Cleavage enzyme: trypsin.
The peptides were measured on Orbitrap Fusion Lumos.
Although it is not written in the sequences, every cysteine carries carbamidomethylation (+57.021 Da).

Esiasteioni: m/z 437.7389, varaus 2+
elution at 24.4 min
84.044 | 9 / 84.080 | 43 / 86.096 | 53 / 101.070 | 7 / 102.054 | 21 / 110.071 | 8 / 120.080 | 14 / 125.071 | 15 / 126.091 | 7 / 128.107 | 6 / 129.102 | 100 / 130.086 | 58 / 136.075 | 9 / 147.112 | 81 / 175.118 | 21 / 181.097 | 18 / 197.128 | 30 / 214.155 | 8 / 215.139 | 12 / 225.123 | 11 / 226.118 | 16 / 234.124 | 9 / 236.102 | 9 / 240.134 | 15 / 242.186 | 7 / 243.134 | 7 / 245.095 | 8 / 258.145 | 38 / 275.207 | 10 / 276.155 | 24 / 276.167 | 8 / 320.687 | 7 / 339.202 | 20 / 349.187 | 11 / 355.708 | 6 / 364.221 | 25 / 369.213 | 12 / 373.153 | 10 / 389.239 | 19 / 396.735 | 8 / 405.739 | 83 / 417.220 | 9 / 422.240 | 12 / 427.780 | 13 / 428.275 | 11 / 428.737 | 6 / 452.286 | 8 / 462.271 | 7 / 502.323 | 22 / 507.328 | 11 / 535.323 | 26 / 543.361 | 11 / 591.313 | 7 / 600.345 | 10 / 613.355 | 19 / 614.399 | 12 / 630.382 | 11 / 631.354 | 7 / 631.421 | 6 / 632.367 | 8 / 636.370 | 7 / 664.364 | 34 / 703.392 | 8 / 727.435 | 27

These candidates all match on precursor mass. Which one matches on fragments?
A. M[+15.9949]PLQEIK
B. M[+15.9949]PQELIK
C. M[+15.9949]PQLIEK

C (M[+15.9949]PQLIEK). Counting the matched b and y ions gives 6 for A, 7 for B and 9 for C.

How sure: firm, 99%
Ions assigned: 84.044 E-H2O immonium | 84.080 K-NH3 immonium | 86.096 L/I immonium | 101.070 Q immonium | 102.054 E immonium | 129.102 y1-H2O | 130.086 y1-NH3 | 147.112 y1 | 181.097 b2-CH4SO | 245.095 b2 | 258.145 y2-H2O | 276.155 y2 | 339.202 internal PQL | 355.708 y6-NH3²⁺ | 364.221 y6²⁺ | 373.153 b3 | 389.239 y3 | 405.739 parent-CH4SO²⁺ | 422.240 b4-CH4SO | 428.737 parent-H2O²⁺ | 452.286 internal PQLI | 502.323 y4 | 535.323 b5-CH4SO | 613.355 y5-NH3 | 630.382 y5 | 664.364 b6-CH4SO | 727.435 y6